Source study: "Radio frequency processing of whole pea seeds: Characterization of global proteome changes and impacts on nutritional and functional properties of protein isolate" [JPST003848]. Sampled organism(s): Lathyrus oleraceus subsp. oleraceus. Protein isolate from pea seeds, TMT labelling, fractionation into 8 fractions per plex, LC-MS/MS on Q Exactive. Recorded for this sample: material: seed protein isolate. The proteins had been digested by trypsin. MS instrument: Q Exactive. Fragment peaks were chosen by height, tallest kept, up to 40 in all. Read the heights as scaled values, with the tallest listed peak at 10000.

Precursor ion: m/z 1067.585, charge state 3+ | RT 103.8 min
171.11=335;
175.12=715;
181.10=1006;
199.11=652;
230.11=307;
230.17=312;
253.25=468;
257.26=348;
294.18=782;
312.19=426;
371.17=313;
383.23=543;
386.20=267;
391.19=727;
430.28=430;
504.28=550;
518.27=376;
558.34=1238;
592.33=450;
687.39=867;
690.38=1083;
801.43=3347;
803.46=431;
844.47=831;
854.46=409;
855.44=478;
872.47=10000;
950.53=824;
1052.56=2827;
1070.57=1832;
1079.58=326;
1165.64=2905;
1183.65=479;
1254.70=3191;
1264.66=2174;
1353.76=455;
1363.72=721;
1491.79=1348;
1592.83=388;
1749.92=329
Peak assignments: int. AV (171.11), y_1 (175.12), int. PT-H2O (181.10), int. PT (199.11), int. TGA (230.11), intact tag (230.17), int. PTL-H2O (294.18), int. PTL (312.19), int. APTL (383.23), y_3 (391.19), b_2 (430.28), y_4 (504.28), b_3 (558.34), b_4 (687.39), y_6 (690.38), b_5 (801.43), y_7 (803.46), a_6 (844.47), b_6-H2O (854.46), b_6-NH3 (855.44), b_6 (872.47), y_8 (950.53), b_8-H2O (1052.56), b_8 (1070.57), y_9 (1079.58), b_9-H2O (1165.64), b_9 (1183.65), b_10 (1254.70), y_11 (1264.66), b_11 (1353.76), y_12 (1363.72), y_14 (1491.79), y_15 (1592.83)
ID: (+229.16)-SLQENAPTLAVVGVTGAVGQEFLSVLSER, near certain, 99%
Mods: a TMT 6/10/11-plex tag on the N-terminus
Molecular formula: C138[13C]4H235N36[15N]O46
Theoretical neutral mass: 3199.7291 Da
Matched intensity: 94%
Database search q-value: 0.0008
Protein match: aspartate-semialdehyde dehydrogenase (KIW84_070154, A0A9D4VFF3)
Protein positions: 35-63
Protein's organism: Pisum sativum
Cleavage: one end was not made by the enzyme
Residues the ladder does not order: S1-L2, P7-T8, V12-V14, G16-A17, G19-Q20, S24-V25, S27-E28